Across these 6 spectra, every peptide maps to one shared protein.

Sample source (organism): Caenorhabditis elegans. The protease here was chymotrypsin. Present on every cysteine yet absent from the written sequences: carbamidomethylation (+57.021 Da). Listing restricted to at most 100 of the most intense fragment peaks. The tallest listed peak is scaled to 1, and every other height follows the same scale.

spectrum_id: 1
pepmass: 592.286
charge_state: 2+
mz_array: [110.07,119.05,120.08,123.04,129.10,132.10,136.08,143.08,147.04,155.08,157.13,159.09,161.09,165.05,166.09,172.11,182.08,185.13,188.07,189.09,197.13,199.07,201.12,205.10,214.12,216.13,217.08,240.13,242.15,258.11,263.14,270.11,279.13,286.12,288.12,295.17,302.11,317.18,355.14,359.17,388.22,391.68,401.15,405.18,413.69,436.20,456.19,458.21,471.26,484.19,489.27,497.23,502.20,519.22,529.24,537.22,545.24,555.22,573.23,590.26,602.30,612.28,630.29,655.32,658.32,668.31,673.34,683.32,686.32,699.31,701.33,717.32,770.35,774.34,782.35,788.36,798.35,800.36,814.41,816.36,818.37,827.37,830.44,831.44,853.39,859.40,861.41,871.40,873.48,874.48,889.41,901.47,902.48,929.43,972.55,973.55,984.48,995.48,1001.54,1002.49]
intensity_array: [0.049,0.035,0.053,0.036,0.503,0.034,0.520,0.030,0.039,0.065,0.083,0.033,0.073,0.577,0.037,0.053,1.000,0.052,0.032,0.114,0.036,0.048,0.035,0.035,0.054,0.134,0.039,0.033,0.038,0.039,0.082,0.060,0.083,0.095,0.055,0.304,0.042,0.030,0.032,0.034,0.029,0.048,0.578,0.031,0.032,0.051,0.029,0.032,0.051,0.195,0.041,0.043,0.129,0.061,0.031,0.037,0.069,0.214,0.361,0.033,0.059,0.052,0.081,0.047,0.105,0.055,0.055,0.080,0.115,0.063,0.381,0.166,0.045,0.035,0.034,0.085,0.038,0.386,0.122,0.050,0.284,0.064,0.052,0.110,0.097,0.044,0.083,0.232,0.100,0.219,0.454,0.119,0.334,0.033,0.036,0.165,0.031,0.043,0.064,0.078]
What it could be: {"TSKPGMDTALY": "very strong"}
Peak annotations: immonium Y = 136.08 | a2 = 161.09 | y1 = 182.08 | b2 = 189.09 | internal DTA-H2O = 270.11 | internal PGM = 286.12 | internal DTA = 288.12 | y2 = 295.17 | b3 = 317.18 | b7++ = 359.17 | internal PGMD = 401.15 | b9-H2O++ = 436.20 | b5 = 471.26 | internal PGMDT = 502.20 | internal PGMDTA = 573.23 | b6 = 602.30 | b7-H2O = 699.31 | b7 = 717.32 | b8-H2O = 800.36 | b8 = 818.37 | a9 = 861.41 | b9-H2O = 871.40 | b9 = 889.41 | b10-H2O = 984.48 | y9 = 995.48 | b10 = 1002.49

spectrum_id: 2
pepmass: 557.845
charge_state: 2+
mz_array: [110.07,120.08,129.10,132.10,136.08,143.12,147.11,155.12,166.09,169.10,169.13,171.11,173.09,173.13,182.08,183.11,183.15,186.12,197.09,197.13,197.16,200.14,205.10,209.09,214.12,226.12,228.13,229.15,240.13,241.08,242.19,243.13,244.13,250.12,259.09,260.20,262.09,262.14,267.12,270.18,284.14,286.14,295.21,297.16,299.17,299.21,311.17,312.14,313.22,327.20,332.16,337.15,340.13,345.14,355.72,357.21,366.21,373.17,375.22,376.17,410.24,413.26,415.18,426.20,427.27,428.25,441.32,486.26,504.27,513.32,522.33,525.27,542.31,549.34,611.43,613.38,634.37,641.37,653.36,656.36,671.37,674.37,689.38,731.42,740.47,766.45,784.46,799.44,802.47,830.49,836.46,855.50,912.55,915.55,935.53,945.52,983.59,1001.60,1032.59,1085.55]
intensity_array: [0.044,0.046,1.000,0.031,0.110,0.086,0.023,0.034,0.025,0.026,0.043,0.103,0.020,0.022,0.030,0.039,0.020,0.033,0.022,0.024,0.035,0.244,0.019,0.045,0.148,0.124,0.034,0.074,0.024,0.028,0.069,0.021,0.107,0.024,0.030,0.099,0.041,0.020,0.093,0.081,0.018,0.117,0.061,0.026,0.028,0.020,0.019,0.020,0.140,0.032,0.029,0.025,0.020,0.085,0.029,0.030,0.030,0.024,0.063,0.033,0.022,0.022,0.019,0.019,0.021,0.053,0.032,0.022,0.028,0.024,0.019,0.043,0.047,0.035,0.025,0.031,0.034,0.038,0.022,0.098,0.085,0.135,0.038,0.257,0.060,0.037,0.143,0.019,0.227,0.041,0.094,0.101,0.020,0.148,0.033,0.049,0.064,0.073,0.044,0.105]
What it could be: {"AKIKGLEDKL": "very strong"}
Peak annotations: y1 = 132.10 | b2-NH3 = 183.11 | b2 = 200.14 | y2-H2O = 242.19 | y2 = 260.20 | b3-H2O = 295.21 | internal IKG = 299.21 | b3 = 313.22 | y3-H2O = 357.21 | internal EDK = 373.17 | y3 = 375.22 | internal GLED = 415.18 | b8++ = 428.25 | b4 = 441.32 | y4-H2O = 486.26 | y4 = 504.27 | y9++ = 522.33 | precursor-NH3++ = 549.34 | b6 = 611.43 | y6-H2O = 656.36 | y6 = 674.37 | b7 = 740.47 | y7-H2O = 784.46 | y7 = 802.47 | b8 = 855.50 | y8 = 915.55 | b9 = 983.59

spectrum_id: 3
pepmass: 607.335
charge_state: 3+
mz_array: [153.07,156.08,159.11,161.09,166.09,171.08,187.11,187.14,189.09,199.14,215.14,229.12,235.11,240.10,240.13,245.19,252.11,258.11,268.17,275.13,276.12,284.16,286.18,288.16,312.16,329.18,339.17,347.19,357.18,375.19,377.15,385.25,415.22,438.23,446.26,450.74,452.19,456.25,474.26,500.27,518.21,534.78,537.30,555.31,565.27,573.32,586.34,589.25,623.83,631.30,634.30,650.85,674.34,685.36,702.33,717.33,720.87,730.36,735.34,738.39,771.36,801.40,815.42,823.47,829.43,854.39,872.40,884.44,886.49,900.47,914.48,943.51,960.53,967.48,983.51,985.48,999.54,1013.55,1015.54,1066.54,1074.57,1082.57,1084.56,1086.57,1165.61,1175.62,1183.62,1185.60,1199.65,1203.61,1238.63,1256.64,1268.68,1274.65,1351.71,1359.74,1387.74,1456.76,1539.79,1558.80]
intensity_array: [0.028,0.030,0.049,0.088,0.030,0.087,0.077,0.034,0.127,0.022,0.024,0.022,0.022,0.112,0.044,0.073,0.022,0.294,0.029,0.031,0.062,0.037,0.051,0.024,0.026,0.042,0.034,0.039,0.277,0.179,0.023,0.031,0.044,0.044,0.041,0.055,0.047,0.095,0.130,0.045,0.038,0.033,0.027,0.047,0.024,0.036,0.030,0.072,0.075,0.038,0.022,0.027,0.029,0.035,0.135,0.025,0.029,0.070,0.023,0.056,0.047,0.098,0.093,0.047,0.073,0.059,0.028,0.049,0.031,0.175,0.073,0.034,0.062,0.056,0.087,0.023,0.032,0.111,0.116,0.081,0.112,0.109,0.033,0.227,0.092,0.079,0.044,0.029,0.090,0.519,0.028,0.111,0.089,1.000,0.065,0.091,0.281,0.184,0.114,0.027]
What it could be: {"STSVVVIHHNEALSTIL": "very strong"}
Peak annotations: internal SV-CO = 159.11 | a2 = 161.09 | b2-H2O = 171.08 | internal SV = 187.11 | internal TI-CO = 187.14 | b2 = 189.09 | internal VV = 199.14 | internal TI = 215.14 | y2 = 245.19 | internal HN = 252.11 | b3-H2O = 258.11 | internal SVV-H2O = 268.17 | internal HH = 275.13 | b3 = 276.12 | internal SVV = 286.18 | internal TSV = 288.16 | a4 = 347.19 | b4-H2O = 357.18 | b4 = 375.19 | internal SVVV = 385.25 | a5 = 446.26 | internal HNEA = 452.19 | b5-H2O = 456.25 | b5 = 474.26 | internal HHNE = 518.21 | b6-H2O = 555.31 | b6 = 573.32 | b13-H2O++ = 685.36 | b8 = 823.47 | b9 = 960.53 | b10 = 1074.57 | a11 = 1175.62 | b11-H2O = 1185.60 | b11 = 1203.61 | b12-H2O = 1256.64 | b12 = 1274.65 | a13 = 1359.74 | b13 = 1387.74 | b14-H2O = 1456.76

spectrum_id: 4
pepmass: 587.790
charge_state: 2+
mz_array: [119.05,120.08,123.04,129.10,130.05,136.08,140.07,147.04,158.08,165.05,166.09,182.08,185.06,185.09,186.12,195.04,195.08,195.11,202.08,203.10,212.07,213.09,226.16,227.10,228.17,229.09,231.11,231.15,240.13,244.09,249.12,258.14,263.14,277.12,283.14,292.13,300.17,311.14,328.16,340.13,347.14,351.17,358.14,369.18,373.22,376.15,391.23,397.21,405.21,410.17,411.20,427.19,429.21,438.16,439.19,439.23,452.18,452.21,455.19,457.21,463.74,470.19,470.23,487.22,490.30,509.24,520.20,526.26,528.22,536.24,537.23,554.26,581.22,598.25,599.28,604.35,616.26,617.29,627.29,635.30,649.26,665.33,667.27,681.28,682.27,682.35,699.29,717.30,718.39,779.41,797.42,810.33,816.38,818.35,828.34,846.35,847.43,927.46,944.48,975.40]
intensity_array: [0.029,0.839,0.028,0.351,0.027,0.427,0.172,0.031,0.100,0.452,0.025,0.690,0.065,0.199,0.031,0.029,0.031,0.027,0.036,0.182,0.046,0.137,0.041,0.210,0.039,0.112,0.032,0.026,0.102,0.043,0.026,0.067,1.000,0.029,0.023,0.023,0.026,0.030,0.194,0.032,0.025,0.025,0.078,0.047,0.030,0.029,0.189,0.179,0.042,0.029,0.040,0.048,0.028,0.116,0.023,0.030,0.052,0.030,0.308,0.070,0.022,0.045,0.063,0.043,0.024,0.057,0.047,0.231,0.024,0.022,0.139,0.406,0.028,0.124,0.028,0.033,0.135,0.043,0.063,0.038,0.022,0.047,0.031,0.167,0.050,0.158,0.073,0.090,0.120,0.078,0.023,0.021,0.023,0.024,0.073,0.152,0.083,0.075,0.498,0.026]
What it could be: {"ETPENNVKPF": "very strong"}
Peak annotations: immonium F = 120.08 | y1 = 166.09 | a2 = 203.10 | b2-H2O = 213.09 | y2 = 263.14 | internal NNV = 328.16 | internal ENN-H2O = 340.13 | internal ENN = 358.14 | y3-H2O = 373.22 | y3 = 391.23 | internal PENN = 455.19 | internal ENNV = 457.21 | y8-H2O++ = 463.74 | y4 = 490.30 | internal PENNV = 554.26 | y5 = 604.35 | b6-H2O = 667.27 | internal PENNVK = 682.35 | y6 = 718.39 | y7 = 847.43 | y8-NH3 = 927.46 | y8 = 944.48

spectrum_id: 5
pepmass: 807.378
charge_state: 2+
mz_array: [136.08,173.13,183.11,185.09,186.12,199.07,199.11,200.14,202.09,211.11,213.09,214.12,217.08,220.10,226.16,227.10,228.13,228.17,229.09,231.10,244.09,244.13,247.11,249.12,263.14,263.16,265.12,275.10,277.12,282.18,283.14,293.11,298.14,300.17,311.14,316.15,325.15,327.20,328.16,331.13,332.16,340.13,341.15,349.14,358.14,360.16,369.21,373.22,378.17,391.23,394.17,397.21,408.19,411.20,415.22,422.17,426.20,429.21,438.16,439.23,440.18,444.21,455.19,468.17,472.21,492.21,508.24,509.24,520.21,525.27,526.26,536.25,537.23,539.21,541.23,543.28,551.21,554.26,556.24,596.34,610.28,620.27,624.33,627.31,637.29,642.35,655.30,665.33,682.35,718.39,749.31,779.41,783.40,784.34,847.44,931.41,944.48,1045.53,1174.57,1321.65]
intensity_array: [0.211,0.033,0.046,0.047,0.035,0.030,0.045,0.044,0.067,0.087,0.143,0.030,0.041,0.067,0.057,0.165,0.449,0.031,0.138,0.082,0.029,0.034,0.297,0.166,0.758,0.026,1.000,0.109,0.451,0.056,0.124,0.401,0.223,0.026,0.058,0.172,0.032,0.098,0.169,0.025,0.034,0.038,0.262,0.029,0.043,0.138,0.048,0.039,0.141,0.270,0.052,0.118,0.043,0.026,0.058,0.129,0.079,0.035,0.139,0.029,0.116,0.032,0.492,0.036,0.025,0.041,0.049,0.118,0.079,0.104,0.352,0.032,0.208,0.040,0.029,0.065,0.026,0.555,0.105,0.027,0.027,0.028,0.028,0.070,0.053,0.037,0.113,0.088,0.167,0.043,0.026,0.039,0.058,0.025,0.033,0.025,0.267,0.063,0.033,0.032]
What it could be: {"EYFETPENNVKPF": "very strong"}
Peak annotations: immonium Y = 136.08 | y2 = 263.14 | a2 = 265.12 | b2-H2O = 275.10 | b2 = 293.11 | internal NNV = 328.16 | internal ENN-H2O = 340.13 | internal PEN = 341.15 | internal ENN = 358.14 | internal FET-H2O = 360.16 | y3-H2O = 373.22 | internal FET = 378.17 | y3 = 391.23 | b3-H2O = 422.17 | b3 = 440.18 | internal PENN = 455.19 | internal YFET = 541.23 | b4-H2O = 551.21 | internal PENNV = 554.26 | internal PENNVK = 682.35 | y6 = 718.39 | b6-H2O = 749.31 | y7 = 847.44 | y8 = 944.48 | y9 = 1045.53 | y10 = 1174.57 | y11 = 1321.65

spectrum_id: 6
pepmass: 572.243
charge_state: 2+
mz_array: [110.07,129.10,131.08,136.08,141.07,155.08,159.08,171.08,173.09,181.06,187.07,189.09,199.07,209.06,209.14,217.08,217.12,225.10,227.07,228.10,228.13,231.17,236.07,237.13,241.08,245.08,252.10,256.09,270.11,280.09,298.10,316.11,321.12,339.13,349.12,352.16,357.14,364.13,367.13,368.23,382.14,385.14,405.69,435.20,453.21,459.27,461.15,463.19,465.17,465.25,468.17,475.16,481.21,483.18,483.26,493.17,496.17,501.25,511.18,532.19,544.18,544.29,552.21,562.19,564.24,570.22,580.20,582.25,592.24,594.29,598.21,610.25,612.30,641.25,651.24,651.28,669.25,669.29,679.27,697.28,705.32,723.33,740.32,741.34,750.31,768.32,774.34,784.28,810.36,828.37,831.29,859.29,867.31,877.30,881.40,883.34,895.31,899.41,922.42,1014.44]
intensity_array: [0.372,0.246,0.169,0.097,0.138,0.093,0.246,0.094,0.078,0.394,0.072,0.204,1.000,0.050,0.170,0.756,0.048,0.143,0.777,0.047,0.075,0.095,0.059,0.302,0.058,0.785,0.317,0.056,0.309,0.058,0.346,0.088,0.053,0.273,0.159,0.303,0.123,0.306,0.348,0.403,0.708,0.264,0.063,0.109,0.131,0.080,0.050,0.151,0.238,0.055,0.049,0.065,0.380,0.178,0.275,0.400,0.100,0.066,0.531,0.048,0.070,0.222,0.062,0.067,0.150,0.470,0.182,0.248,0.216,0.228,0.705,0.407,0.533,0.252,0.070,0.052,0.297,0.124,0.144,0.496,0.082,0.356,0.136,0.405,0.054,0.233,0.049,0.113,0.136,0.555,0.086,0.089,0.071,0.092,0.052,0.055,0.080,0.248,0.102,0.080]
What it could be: {"EDASEEDHVL": "very strong"}
Peak annotations: immonium H = 110.07 | a2 = 217.08 | b2-H2O = 227.07 | y2 = 231.17 | b2 = 245.08 | b3-H2O = 298.10 | b3 = 316.11 | internal DHV = 352.16 | internal EDH-H2O = 364.13 | y3 = 368.23 | internal EDH = 382.14 | b4-H2O = 385.14 | y7-H2O++ = 405.69 | internal SEED = 461.15 | y4-H2O = 465.25 | internal EDHV = 481.21 | y4 = 483.26 | internal EEDH = 511.18 | b5 = 532.19 | y5-H2O = 594.29 | y5 = 612.30 | y6-H2O = 723.33 | y6 = 741.34 | y7-H2O = 810.36 | y7 = 828.37 | y8-H2O = 881.40 | b8-H2O = 895.31 | y8 = 899.41 | y9 = 1014.44

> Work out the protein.
Probable N-acetylgalactosaminyltransferase 8 (gly-8, O45293).

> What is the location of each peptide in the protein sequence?
STSVVVIHHNEALSTIL (108-124), EDASEEDHVL (146-155), AKIKGLEDKL (163-172), EYFETPENNVKPF (266-278), ETPENNVKPF (269-278), TSKPGMDTALY (345-355).

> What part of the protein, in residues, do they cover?
They cover 61 of 421 residues (14%).